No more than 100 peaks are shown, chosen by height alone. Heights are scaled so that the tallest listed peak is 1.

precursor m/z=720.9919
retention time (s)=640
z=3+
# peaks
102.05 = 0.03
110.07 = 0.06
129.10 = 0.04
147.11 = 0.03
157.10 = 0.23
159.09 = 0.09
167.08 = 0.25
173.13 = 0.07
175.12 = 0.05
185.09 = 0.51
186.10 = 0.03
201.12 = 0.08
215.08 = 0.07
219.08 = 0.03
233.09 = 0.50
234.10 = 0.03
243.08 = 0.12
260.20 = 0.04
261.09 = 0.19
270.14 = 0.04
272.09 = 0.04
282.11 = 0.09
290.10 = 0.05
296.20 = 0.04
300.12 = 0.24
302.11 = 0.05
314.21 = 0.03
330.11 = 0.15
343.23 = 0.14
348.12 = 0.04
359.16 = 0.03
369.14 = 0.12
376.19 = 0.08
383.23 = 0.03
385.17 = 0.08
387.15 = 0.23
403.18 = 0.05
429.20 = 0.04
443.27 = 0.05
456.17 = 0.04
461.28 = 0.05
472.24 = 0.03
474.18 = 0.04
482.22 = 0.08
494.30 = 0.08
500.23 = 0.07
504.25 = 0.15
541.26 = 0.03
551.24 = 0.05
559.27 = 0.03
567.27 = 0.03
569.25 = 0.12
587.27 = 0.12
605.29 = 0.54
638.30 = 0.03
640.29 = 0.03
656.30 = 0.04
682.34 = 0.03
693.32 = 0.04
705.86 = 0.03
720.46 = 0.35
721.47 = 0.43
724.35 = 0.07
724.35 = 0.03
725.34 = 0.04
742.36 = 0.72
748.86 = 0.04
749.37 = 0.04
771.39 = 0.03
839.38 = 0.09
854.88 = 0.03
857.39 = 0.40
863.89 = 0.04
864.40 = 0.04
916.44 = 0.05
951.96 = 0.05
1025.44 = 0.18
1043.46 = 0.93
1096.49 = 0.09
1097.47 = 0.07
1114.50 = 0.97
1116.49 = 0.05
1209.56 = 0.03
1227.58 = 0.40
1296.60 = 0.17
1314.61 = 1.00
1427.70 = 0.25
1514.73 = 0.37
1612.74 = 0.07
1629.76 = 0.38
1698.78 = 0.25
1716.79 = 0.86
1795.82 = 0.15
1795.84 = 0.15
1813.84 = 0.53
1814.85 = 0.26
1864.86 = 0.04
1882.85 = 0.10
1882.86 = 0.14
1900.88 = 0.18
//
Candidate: EMSPSDSLSLAWDHTQNSR
Match confidence: 99%
Modifications: none
Molecular formula: C89H137N27O34S
Calculated monoisotopic mass: 2159.9542 Da
Error: -0.2 ppm
Bonds covered: 16 of 18
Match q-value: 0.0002
Residues the ladder does not order: E1-M2, N17-S18
Marked peaks: 102.05 (a(1)+); 110.07 (immonium H); 157.10 (SP-CO internal); 159.09 (immonium W); 167.08 (SP-H2O internal); 173.13 (SL-CO internal); 175.12 (y(1)+); 185.09 (SP internal); 186.10 (SP internal 13C); 201.12 (SL internal); 219.08 (MS internal); 233.09 (a(2)+); 234.10 (a(2)+ 13C); 243.08 (b(2)-H2O+); 261.09 (b(2)+); 272.09 (SDS-H2O internal); 282.11 (PSD-H2O internal); 290.10 (SDS internal); 296.20 (LSL-H2O internal); 300.12 (PSD internal); 302.11 (WD internal); 314.21 (LSL internal); 330.11 (b(3)-H2O+); 348.12 (b(3)+); 376.19 (y(3)+); 387.15 (SPSD internal); 403.18 (SDSL internal); 429.20 (y(7)++); 500.23 (PSDSL internal); 504.25 (y(4)+); 587.27 (PSDSLS internal); 605.29 (y(5)+); 724.35 (y(6)-H2O+); 742.36 (y(6)+); 748.86 (y(13)-H2O++); 839.38 (y(7)-H2O+); 857.39 (y(7)+); 1025.44 (y(8)-H2O+); 1043.46 (y(8)+); 1096.49 (y(9)-H2O+); 1097.47 (y(9)-NH3+); 1114.50 (y(9)+); 1227.58 (y(10)+); 1296.60 (y(11)-H2O+); 1314.61 (y(11)+); 1427.70 (y(12)+); 1514.73 (y(13)+); 1612.74 (y(14)-NH3+); 1629.76 (y(14)+); 1698.78 (y(15)-H2O+); 1716.79 (y(15)+); 1795.84 (y(16)-H2O+); 1813.84 (y(16)+); 1814.85 (y(16)+ 13C); 1882.86 (y(17)-H2O+); 1900.88 (y(17)+)

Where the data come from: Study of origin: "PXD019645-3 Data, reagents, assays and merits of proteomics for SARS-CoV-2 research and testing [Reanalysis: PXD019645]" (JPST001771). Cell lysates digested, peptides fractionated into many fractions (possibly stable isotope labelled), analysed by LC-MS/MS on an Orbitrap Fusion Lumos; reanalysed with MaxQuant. Sample details: material: cells. The proteins had been digested by trypsin. Measurements were performed with Orbitrap Fusion Lumos as the instrument.